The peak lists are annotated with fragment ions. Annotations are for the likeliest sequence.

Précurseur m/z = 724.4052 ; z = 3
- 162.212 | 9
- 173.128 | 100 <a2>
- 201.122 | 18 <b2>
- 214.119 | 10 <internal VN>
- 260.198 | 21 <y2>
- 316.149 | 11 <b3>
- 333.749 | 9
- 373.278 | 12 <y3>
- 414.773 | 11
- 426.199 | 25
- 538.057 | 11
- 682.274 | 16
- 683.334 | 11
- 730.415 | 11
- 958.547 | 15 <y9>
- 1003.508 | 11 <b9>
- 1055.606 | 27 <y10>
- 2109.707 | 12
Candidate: TVDALM[+15.9949]KLDLPSGVNVEIKL
Certainty: 0.90
Mods: oxidation on M6 | Chemical formula: C96H167N23O31S | Monoisotopic mass: 2170.1919 Da | Mass error: +0.9 ppm | Matched intensity: 67% | Cleavages seen: 7 of 19 | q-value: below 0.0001 | Source protein: Small ribosomal subunit protein uS10 (rpsJ, P66339) | Protein positions: 83-102 | Protein's organism: Streptococcus pneumoniae | Measured neutral mass: 2170.194 Da | Order taken from the database: T1-V2, A4-D9, S12-E17, K19-L20

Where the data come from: Species of origin: Streptococcus pneumoniae TIGR4. Sample details: strain: TIGR4; material: purified 70S ribosome; genotype: wild type; extract: in-gel trypsin digest, three gel slices. Peptides were generated by digestion with trypsin. Spectrometer: Q Exactive HF.